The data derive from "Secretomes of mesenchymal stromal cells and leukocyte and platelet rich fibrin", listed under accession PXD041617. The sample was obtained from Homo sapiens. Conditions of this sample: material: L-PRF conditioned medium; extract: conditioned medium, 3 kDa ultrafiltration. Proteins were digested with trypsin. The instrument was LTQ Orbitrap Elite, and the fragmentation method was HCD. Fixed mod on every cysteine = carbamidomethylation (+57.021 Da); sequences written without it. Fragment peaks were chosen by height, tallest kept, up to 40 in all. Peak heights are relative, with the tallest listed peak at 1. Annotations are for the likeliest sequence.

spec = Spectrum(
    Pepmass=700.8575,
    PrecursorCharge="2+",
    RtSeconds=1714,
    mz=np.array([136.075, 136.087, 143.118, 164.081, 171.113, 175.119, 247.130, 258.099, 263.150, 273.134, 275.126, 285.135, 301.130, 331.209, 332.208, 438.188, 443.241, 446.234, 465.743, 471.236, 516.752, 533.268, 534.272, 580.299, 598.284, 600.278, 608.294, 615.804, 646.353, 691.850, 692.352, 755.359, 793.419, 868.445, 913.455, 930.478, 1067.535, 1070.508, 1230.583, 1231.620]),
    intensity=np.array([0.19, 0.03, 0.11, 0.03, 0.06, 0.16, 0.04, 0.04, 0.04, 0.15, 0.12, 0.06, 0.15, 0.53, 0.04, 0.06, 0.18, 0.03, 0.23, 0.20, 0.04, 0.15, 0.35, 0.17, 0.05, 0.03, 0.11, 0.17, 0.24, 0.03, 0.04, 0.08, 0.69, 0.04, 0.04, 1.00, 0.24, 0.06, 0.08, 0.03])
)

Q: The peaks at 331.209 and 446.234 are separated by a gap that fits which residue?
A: Subtraction gives 115.025, which matches the residue mass of aspartate (D) (115.027).

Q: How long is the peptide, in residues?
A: The peptide is 12 residues long.

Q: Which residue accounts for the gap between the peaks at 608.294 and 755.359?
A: The match is phenylalanine (F): gap 147.065, residue mass 147.068.

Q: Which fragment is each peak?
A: 175.119 [y1]; 331.209 [y3]; 446.234 [y4]; 533.268 [y5]; 646.353 [y6]; 793.419 [y7]; 930.478 [y8]; 465.743 [y8 2+]; 1067.535 [y9]; 534.272 [y9 2+]; 615.804 [y10 2+]; 171.113 [b2]; 471.236 [b4]; 608.294 [b5]; 755.359 [b6]; 868.445 [b7]; 1070.508 [b9]; 913.455 [y8-NH3]; 143.118 [a2]; 443.241 [a4]; 580.299 [a5]; 691.850 [precursor-H2O 2+]; 247.130 [internal-HH-CO]; 273.134 [internal-YH-CO]; 275.126 [internal-HH]; 285.135 [internal-HF]; 301.130 [internal-YH]; 438.188 [internal-YHH]; 136.075 [Y immonium]; 692.352 [precursor-H2O 2+ iso1]

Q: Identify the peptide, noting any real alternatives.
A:
1. AVYHHFISDGVR [99%]